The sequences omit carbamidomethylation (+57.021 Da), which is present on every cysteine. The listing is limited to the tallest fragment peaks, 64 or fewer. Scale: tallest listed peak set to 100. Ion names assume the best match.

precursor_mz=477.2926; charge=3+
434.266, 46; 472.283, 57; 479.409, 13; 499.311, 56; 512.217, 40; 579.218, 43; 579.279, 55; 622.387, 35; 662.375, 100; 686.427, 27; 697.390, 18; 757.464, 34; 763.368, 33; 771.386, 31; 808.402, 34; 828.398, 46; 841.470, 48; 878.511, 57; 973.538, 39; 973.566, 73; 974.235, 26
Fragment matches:
m/z 434.266: y4
m/z 662.375: y6
m/z 973.566: y9
First choice: KISKPTIDISSLK
Confidence in the match: good, 90%
Lower-ranked matches: none
Molecular formula: C64H116N16O20; Calculated monoisotopic mass: 1428.8552 Da; Error: +0.6 ppm; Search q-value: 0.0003; Protein: Uncharacterized protein (SAMN05444388_12331, A0A1M5W4S8); Species: Flavobacterium johnsoniae

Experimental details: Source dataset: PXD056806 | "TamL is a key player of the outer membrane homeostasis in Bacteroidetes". Biological source: Flavobacterium johnsoniae. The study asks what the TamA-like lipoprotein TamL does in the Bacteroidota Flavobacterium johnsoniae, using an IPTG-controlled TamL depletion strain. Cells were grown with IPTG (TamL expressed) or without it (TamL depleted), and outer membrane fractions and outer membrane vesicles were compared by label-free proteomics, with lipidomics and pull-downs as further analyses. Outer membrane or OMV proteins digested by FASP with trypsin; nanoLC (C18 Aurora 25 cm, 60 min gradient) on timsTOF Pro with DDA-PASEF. Sample details: medium: CYE medium. The proteins were cleaved with trypsin. MS used: timsTOF Pro.